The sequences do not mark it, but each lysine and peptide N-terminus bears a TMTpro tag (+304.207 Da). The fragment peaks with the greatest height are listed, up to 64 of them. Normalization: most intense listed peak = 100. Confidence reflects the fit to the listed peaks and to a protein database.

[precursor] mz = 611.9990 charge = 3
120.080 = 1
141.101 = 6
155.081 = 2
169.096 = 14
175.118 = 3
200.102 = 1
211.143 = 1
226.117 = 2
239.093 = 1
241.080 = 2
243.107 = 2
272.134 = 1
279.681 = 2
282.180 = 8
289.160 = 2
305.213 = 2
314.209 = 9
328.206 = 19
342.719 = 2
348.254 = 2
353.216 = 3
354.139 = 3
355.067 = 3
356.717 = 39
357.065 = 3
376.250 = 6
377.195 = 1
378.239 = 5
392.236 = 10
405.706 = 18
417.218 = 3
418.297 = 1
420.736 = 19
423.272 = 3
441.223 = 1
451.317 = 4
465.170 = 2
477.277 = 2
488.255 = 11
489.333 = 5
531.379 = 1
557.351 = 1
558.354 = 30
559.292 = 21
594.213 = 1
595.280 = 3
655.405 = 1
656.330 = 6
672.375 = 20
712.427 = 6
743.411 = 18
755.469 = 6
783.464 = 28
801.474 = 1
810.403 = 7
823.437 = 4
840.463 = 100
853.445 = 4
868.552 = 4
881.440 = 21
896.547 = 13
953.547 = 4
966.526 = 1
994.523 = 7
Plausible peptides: {"ALS[Phospho]PGALPALAAQNR": 0.99}
Modifications: phosphorylation on S3 | Theoretical neutral mass: 1832.9834 Da | Backbone bonds with an ion: 13 of 14 | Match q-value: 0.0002
Fragment assignments: 840.46 y8, 558.35 b3-98, 783.46 b6-98, 881.44 b6, 559.29 y5, 672.38 y6, 420.74 y8^2+, 743.41 y7, 169.10 int PA, 896.55 b7-98, 488.26 y4, 282.18 int ALP, 810.40 b5, 994.52 b7, 712.43 b5-98, 376.25 b1, 141.10 int PA-28, 656.33 b3, 489.33 b2, 823.44 y8-17, 953.55 y9, 853.45 a6, 353.22 int ALPA, 175.12 y1, 417.22 y3, 226.12 int PGA, 305.21 intact tag, 243.11 int QN, 477.28 y9^2+, 289.16 y2, 155.08 int PG, 348.25 a1, 966.53 a7, 211.14 int LP, 655.41 b4-98, 272.13 y2-17, 200.10 int AQ

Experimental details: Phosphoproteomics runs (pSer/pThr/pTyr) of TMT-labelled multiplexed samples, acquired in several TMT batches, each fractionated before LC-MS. Conditions of this sample: fraction: 5. The proteins had been digested by trypsin. Method used for fragmentation: HCD.